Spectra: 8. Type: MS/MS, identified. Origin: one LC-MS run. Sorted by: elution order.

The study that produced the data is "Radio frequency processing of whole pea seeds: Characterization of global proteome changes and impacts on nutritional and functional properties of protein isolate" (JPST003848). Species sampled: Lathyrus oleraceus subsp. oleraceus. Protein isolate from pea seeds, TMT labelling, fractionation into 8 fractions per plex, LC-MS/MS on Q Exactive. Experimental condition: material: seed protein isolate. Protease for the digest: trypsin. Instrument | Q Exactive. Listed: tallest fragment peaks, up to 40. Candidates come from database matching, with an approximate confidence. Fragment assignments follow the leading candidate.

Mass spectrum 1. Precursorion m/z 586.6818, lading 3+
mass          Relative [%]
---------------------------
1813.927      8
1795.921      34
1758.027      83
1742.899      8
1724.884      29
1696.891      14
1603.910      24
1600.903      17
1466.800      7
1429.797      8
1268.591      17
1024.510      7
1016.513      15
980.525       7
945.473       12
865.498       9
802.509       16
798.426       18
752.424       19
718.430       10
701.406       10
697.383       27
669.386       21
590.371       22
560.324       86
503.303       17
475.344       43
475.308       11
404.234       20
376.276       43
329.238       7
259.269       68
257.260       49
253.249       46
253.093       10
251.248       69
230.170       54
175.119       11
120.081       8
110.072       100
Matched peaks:
| m/z | ion |
|---|---|
| 175.119 | y1 |
| 802.509 | y5 |
| 1429.797 | y11 |
| 329.238 | b1 |
| 1758.027 | precursor |
| 230.170 | intact tag |
Proposed sequence: [+229.1629]-VAQAELDK[+229.1629]QAAR (90%)
Monoisotopic mass: 1757.0201 Da

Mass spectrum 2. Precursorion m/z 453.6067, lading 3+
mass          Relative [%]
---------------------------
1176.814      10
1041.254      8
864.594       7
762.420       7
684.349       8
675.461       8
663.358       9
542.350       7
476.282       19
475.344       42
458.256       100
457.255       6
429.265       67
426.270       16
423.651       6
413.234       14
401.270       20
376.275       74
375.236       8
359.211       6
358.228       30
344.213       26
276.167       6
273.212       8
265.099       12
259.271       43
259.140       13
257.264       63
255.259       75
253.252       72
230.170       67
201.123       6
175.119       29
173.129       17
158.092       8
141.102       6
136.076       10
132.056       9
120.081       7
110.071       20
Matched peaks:
| m/z | ion |
|---|---|
| 376.275 | y1 |
| 475.344 | y2 |
| 675.461 | y4 |
| 344.213 | b1 |
| 458.256 | b2 |
| 684.349 | b4 |
| 230.170 | intact tag |
Proposed sequence: [+229.1629]-NNPESLVK[+229.1629] (98%)
Monoisotopic mass: 1357.7971 Da

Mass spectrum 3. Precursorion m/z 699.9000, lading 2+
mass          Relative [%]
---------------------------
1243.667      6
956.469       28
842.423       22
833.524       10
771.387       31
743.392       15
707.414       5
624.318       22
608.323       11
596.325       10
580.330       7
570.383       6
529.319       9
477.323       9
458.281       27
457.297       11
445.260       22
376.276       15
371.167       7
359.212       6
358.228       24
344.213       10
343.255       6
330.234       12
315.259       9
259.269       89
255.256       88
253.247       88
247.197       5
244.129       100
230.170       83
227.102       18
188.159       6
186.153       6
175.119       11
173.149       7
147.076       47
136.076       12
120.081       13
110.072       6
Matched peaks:
| m/z | ion |
|---|---|
| 376.276 | y1 |
| 477.323 | y2 |
| 707.414 | y4 |
| 343.255 | b1 |
| 458.281 | b2 |
| 529.319 | b3 |
| 315.259 | a1 |
| 136.076 | immonium Y |
| 230.170 | intact tag |
Proposed sequence: [+229.1629]-IDAYTETK[+229.1629] (90%)
Monoisotopic mass: 1397.7808 Da

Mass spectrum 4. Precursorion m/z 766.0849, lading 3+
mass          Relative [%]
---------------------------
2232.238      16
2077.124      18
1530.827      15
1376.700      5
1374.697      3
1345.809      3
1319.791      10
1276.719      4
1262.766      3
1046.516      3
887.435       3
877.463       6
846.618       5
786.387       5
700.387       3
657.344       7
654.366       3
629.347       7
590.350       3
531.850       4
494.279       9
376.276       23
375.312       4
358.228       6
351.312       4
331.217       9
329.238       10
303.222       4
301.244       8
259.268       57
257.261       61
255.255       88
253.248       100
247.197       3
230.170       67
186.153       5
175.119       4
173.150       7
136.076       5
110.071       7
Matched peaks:
| m/z | ion |
|---|---|
| 376.276 | y1 |
| 846.618 | y3 |
| 531.850 | y5^2 |
| 1262.766 | y7 |
| 331.217 | b1 |
| 494.279 | b2 |
| 657.344 | b3 |
| 786.387 | b4 |
| 887.435 | b5 |
| 1345.809 | y8-64 |
| 303.222 | a1 |
| 629.347 | a3 |
| 136.076 | immonium Y |
| 230.170 | intact tag |
Proposed sequence: [+229.1629]-TYYETM[+15.9949]AESELK[+229.1629]K[+229.1629] (90%)
Monoisotopic mass: 2295.2277 Da

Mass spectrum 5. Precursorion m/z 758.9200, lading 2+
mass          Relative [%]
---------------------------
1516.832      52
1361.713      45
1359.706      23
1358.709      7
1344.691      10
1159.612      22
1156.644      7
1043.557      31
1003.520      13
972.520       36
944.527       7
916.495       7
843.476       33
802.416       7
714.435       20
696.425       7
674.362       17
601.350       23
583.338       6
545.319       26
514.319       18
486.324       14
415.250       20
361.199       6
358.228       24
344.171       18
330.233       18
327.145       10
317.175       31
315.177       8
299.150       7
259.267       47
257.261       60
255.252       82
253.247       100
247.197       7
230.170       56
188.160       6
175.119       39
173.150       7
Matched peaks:
| m/z | ion |
|---|---|
| 175.119 | y1 |
| 361.199 | y2 |
| 545.319 | y4 |
| 674.362 | y5 |
| 916.495 | y7 |
| 1003.520 | y8 |
| 1159.612 | y10 |
| 358.228 | b1 |
| 415.250 | b2 |
| 514.319 | b3 |
| 601.350 | b4 |
| 714.435 | b5 |
| 843.476 | b6 |
| 972.520 | b7 |
| 1043.557 | b8 |
| 1156.644 | b9 |
| 344.171 | y2-17 |
| 583.338 | b4-18 |
| 696.425 | b5-18 |
| 330.233 | a1 |
| 486.324 | a3 |
| 944.527 | a7 |
| 1516.832 | precursor |
| 230.170 | intact tag |
Proposed sequence: [+229.1629]-QGVSLEEALWR (99%)
Monoisotopic mass: 1515.8248 Da

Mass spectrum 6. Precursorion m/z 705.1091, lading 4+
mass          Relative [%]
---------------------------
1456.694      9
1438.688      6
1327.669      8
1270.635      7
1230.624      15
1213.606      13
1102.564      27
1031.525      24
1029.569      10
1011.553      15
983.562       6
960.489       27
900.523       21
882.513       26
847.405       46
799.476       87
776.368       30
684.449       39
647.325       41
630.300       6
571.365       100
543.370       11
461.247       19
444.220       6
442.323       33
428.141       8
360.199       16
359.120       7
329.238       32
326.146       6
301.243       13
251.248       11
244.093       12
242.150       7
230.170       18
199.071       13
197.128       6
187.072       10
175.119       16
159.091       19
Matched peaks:
| m/z | ion |
|---|---|
| 175.119 | y1 |
| 360.199 | y3 |
| 461.247 | y4 |
| 647.325 | y5 |
| 776.368 | y6 |
| 847.405 | y7 |
| 960.489 | y8 |
| 1031.525 | y9 |
| 1102.564 | y10 |
| 1230.624 | y11 |
| 329.238 | b1 |
| 442.323 | b2 |
| 571.365 | b3 |
| 684.449 | b4 |
| 799.476 | b5 |
| 900.523 | b6 |
| 1029.569 | b7 |
| 444.220 | y4-17 |
| 630.300 | y5-17 |
| 882.513 | b6-18 |
| 1011.553 | b7-18 |
| 1213.606 | b9-18 |
| 1270.635 | b10-18 |
| 1327.669 | b11-18 |
| 1456.694 | b12-18 |
| 301.243 | a1 |
| 543.370 | a3 |
| 187.072 | internal GE |
| 242.150 | internal IQ |
| 244.093 | internal GGE |
| 359.120 | internal DGGE |
| 159.091 | immonium W |
| 230.170 | intact tag |
Proposed sequence: [+229.1629]-VLELDTESDGGEIQAALAEWTGQR (99%)
Monoisotopic mass: 2816.4031 Da

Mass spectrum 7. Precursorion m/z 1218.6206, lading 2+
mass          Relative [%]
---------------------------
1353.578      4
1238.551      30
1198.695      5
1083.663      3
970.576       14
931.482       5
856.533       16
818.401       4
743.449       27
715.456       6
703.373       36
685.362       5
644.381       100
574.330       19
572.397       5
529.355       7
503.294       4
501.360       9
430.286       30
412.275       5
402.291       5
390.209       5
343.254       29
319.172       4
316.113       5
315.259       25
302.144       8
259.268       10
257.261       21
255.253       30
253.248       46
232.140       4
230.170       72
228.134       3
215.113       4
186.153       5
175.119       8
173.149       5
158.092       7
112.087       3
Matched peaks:
| m/z | ion |
|---|---|
| 175.119 | y1 |
| 232.140 | y2 |
| 319.172 | y3 |
| 390.209 | y4 |
| 503.294 | y5 |
| 574.330 | y6 |
| 703.373 | y7 |
| 818.401 | y8 |
| 931.482 | y9 |
| 1238.551 | y12 |
| 1353.578 | y13 |
| 343.254 | b1 |
| 430.286 | b2 |
| 529.355 | b3 |
| 644.381 | b4 |
| 743.449 | b5 |
| 856.533 | b6 |
| 970.576 | b7 |
| 1083.663 | b8 |
| 1198.695 | b9 |
| 158.092 | y1-17 |
| 215.113 | y2-17 |
| 302.144 | y3-17 |
| 685.362 | y7-18 |
| 412.275 | b2-18 |
| 315.259 | a1 |
| 402.291 | a2 |
| 501.360 | a3 |
| 715.456 | a5 |
| 228.134 | internal LN |
| 316.113 | internal DEA |
| 112.087 | immonium R-17 |
| 230.170 | intact tag |
Proposed sequence: [+229.1629]-ISVDVLNLDGC[+45.9877]TIDEALASGR (90%)

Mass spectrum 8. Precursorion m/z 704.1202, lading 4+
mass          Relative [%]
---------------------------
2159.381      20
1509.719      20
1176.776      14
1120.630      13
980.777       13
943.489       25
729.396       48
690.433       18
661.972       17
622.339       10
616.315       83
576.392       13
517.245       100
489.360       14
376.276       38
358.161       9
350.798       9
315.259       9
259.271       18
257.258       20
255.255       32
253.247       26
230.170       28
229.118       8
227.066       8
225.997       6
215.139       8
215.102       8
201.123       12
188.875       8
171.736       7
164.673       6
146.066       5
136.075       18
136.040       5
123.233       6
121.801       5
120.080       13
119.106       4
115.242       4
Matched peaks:
| m/z | ion |
|---|---|
| 376.276 | y1 |
| 489.360 | y2 |
| 576.392 | y3 |
| 690.433 | y5 |
| 517.245 | b3 |
| 616.315 | b4 |
| 729.396 | b5 |
| 943.489 | b7 |
| 201.123 | internal SL |
| 215.102 | internal DV |
| 215.139 | internal TL |
| 229.118 | internal DL |
| 358.161 | internal LED |
| 136.075 | immonium Y |
| 230.170 | intact tag |
Proposed sequence: [+229.1629]-GDDVIVDLDATLEDLYM[+15.9949]GGSLK[+229.1629] (90%)
Monoisotopic mass: 2812.4458 Da